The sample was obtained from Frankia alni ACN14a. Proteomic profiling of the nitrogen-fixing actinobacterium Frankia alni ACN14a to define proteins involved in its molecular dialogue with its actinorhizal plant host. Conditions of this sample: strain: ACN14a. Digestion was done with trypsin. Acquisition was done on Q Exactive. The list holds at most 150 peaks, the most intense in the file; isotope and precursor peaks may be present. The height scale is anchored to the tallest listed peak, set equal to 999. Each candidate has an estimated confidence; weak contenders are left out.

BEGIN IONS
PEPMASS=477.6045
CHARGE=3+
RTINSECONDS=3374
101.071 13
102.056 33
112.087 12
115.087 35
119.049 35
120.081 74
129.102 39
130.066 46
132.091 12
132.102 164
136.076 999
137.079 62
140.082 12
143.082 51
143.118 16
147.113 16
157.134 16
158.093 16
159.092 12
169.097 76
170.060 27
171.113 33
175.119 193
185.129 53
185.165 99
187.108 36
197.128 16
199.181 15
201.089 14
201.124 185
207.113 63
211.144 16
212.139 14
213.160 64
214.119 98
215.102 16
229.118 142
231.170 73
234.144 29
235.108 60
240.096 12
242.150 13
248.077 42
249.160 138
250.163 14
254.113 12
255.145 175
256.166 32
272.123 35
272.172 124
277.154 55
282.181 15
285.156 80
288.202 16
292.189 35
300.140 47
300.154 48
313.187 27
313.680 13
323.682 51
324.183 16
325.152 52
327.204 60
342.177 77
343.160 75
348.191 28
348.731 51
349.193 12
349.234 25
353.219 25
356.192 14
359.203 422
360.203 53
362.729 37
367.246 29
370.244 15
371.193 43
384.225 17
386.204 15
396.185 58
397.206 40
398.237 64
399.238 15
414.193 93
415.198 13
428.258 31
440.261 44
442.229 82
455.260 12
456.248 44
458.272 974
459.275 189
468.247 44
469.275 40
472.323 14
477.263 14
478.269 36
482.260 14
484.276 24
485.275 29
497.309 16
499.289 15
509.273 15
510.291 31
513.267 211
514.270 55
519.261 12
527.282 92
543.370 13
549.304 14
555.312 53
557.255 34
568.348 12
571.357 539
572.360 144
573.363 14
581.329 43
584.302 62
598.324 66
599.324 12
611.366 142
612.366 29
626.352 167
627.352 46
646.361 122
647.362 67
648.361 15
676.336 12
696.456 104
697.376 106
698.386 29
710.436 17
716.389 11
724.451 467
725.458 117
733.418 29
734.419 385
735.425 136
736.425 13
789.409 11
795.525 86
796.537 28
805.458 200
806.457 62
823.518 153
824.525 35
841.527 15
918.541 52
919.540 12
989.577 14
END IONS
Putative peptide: VEAAAALAYLVSPR
Chance of being right: 99%
Mods: none
Chemical formula: C65H107N17O19
Theoretical neutral mass: 1429.7929 Da
Precursor mass error: -0.9 ppm
Share of listed intensity explained: 65%
Bond coverage: 12 of 13
Protein's organism: Frankia alni
Precursor neutral mass: 1429.792 Da
Residues whose order the peaks leave open: V1-E2
Assigned peaks:
102.056: E immonium
112.087: R-17 immonium
115.087: AA-28 internal
136.076: Y immonium
137.079: Y immonium isotope
143.082: AA internal
157.134: AL-28 internal
158.093: y1-17
169.097: VS-18 internal
175.119: y1
185.129: AL internal
185.165: LV-28 internal
187.108: VS internal
201.089: EA internal
201.124: a2
207.113: AY-28 internal
213.160: LV internal
214.119: AAA internal
229.118: b2
235.108: AY internal
249.160: YL-28 internal
250.163: YL-28 internal isotope
254.113: EAA-18 internal
255.145: y2-17
256.166: AAL internal
272.123: EAA internal
272.172: y2
277.154: YL internal
285.156: AAAA internal
300.154: b3
327.204: AAAL internal
342.177: y3-17
343.160: EAAA internal
348.191: LAY internal
349.193: LAY internal isotope
359.203: y3
360.203: y3 isotope
371.193: b4
440.261: y4-18
442.229: b5
458.272: y4
459.275: y4 isotope
485.275: a6
513.267: b6
514.270: b6 isotope
571.357: y5
572.360: y5 isotope
573.363: y5 2nd isotope
626.352: b7
627.352: b7 isotope
734.419: y6
735.425: y6 isotope
736.425: y6 2nd isotope
805.458: y7
806.457: y7 isotope
918.541: y8
919.540: y8 isotope
989.577: y9